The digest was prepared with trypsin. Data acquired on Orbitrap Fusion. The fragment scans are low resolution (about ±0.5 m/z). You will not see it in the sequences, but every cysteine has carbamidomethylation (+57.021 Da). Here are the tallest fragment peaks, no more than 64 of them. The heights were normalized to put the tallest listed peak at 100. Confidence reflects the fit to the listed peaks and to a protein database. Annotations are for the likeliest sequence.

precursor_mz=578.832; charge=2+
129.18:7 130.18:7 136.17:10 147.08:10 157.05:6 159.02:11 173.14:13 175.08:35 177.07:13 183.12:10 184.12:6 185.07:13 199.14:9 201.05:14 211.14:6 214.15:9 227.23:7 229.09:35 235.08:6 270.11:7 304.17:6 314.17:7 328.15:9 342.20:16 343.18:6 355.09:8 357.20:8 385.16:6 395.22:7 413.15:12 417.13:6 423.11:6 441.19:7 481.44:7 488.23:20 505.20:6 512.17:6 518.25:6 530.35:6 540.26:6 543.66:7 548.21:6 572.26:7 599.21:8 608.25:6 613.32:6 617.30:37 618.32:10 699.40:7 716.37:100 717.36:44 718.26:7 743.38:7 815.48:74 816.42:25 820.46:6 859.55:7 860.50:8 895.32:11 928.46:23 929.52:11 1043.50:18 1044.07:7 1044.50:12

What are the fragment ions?
ion	m/z
y6	716.37
y7	815.48
y6 iso1	717.36
y5	617.30
b2	229.09
y1	175.08
y7 iso1	816.42
y8	928.46
y4	488.23
y9	1043.50
b3	342.20
a2	201.05
y8 iso1	929.52
y5 iso1	618.32
y5-H2O	599.21
y6-NH3	699.40
a3	314.17
b4	441.19
b2-H2O	211.14
b5	540.26
y1-H2O	157.05
y3	417.13
y2	304.17

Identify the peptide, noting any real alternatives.
IDIVVEALER (very high, 99%)